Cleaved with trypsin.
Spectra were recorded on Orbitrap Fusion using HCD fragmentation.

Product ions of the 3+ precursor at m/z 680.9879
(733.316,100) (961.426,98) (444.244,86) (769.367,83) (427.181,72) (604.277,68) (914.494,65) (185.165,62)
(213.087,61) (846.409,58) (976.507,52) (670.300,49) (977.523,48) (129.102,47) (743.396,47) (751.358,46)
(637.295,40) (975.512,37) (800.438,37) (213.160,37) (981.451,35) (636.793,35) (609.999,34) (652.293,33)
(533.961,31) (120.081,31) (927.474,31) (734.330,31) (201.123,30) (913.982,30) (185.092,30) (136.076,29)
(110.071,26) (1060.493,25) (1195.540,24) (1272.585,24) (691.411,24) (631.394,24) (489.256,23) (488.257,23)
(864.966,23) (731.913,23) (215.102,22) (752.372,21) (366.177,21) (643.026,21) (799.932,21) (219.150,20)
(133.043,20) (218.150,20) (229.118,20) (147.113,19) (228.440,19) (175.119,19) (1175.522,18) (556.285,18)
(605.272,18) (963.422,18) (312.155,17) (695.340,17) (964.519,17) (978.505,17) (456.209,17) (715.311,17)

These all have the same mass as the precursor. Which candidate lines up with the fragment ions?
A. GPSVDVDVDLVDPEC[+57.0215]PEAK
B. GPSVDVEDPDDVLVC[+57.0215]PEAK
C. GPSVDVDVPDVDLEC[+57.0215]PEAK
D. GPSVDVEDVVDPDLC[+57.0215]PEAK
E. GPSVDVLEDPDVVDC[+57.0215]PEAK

The peptide is GPSVDVDVPDVDLEC[+57.0215]PEAK (C).

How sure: 99%
Peak labels:
y6 733.32
y8 961.43
y4 444.24
b8 769.37
int. DVPD 427.18
y5 604.28
y7 846.41
b7 670.30
y1-H2O 129.10
b8-H2O 751.36
y11^2+ 13C 637.30
b10 981.45
y11^2+ 636.79
b7-H2O 652.29
y2-NH3 201.12
y9 1060.49
b12 1195.54
y11 1272.59
imm(C(cam)) 133.04
y2 218.15
y1 147.11
y10 1175.52
int. DVP 312.16
b5 456.21
y6-H2O 715.31